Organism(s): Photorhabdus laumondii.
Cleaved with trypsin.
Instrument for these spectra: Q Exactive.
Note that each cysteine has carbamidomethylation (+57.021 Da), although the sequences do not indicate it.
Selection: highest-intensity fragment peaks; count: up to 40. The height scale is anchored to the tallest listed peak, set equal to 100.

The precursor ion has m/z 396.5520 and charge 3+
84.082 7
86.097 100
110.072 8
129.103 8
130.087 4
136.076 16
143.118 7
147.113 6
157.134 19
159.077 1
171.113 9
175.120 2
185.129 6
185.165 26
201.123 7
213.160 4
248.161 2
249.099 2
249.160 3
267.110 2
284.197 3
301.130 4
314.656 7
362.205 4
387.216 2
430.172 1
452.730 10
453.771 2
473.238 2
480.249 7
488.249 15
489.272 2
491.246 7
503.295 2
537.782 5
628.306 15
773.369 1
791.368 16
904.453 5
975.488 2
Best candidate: IVALYHENTK
Posterior probability: 99%
Intensity explained: 92%
Cleavages seen: 9 of 9
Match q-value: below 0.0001
Assignments: 84.082 = immonium K-NH3 | 86.097 = immonium L/I | 110.072 = immonium H | 129.103 = y(1)-H2O | 130.087 = y(1)-NH3 | 136.076 = immonium Y | 143.118 = int(VA-CO) | 147.113 = y(1) | 157.134 = int(AL-CO) | 171.113 = int(VA) | 185.129 = int(AL) | 185.165 = a(2) | 213.160 = b(2) | 248.161 = y(2) | 249.099 = int(HE-H2O) | 267.110 = int(HE) | 284.197 = b(3) | 301.130 = int(YH) | 314.656 = y(5)²⁺ | 362.205 = y(3) | 430.172 = int(YHE) | 452.730 = y(7)²⁺ | 473.238 = y(4)-H2O | 488.249 = y(8)²⁺ | 491.246 = y(4) | 537.782 = y(9)²⁺ | 628.306 = y(5) | 791.368 = y(6) | 904.453 = y(7) | 975.488 = y(8)